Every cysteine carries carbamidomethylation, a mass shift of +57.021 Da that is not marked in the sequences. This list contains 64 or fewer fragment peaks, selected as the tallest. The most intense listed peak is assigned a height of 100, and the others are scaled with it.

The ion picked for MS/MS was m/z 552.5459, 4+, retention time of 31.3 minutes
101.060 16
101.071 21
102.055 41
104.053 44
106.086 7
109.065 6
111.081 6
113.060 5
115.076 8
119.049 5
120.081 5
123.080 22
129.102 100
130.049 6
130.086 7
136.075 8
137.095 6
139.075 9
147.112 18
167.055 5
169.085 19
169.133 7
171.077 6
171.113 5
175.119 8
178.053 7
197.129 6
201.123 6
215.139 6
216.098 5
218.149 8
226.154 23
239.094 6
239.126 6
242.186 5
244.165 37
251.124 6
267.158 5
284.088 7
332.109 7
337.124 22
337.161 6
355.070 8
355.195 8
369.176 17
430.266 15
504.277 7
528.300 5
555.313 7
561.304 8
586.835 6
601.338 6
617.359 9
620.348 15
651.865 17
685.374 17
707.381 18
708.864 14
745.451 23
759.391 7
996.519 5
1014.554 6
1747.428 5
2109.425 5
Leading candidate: KLTSMESQTDDLIKLSQAAK 0.99
PTMs: none
Chemical formula: C93H163N25O34S
Monoisotopic mass: 2206.1515 Da
Precursor error: +1.4 ppm
Share of listed intensity explained: 47%
Backbone bonds with an ion: 10 of 19
Annotation:
101.060 16 ?
101.071 21 Imm-Q
102.055 41 Imm-E
104.053 44 Imm-M
106.086 7 ?
109.065 6 ?
111.081 6 ?
113.060 5 ?
115.076 8 ?
119.049 5 ?
120.081 5 ?
123.080 22 ?
129.102 100 y1-H2O
130.049 6 ?
130.086 7 y1-NH3
136.075 8 ?
137.095 6 ?
139.075 9 ?
147.112 18 y1
167.055 5 ?
169.085 19 ?
169.133 7 ?
171.077 6 ?
171.113 5 ?
175.119 8 ?
178.053 7 ?
197.129 6 ?
201.123 6 y2-NH3
215.139 6 ?
216.098 5 ?
218.149 8 y2
226.154 23 ?
239.094 6 ?
239.126 6 ?
242.186 5 b2
244.165 37 ?
251.124 6 ?
267.158 5 ?
284.088 7 ?
332.109 7 int TDD
337.124 22 ?
337.161 6 b6-NH3(2+)
355.070 8 ?
355.195 8 ?
369.176 17 ?
430.266 15 b4
504.277 7 y5
528.300 5 ?
555.313 7 ?
561.304 8 b5
586.835 6 ?
601.338 6 y11(2+)
617.359 9 y6
620.348 15 ?
651.865 17 y12(2+)
685.374 17 ?
707.381 18 y13-NH3(2+)
708.864 14 ?
745.451 23 y7
759.391 7 ?
996.519 5 ?
1014.554 6 ?
1747.428 5 ?
2109.425 5 ?

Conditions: Sample: Homo sapiens. The sample: material: ejaculated spermatozoa. The digestion used trypsin. How were the ions fragmented? By HCD.